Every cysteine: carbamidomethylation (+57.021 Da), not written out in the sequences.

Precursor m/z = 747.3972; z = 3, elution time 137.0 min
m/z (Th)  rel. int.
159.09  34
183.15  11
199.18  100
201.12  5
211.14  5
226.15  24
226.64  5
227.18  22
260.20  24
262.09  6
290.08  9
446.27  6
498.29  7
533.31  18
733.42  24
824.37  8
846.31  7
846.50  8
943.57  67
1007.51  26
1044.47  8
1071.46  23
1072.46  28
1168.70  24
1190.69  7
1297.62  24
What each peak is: 159.09 -> imm. W; 183.15 -> int(PI-28); 199.18 -> a2; 201.12 -> int(TV); 211.14 -> int(PI); 226.15 -> int(PK); 227.18 -> b2; 260.20 -> y2; 446.27 -> y3; 498.29 -> int(PITVS); 533.31 -> y4; 733.42 -> y6; 824.37 -> b7; 846.50 -> y7; 943.57 -> y8; 1007.51 -> y17^2+; 1044.47 -> a9; 1072.46 -> b9; 1168.70 -> y10; 1297.62 -> b11
Possible peptides:
1. LICEATNFTPKPITVSWLK and a sodium ion in place of a proton (+21.982 Da), position not fixed by the fragments (90%)
Precursor neutral mass: 2239.170 Da

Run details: The protease here was trypsin. Measurements were performed with Q Exactive Plus as the instrument.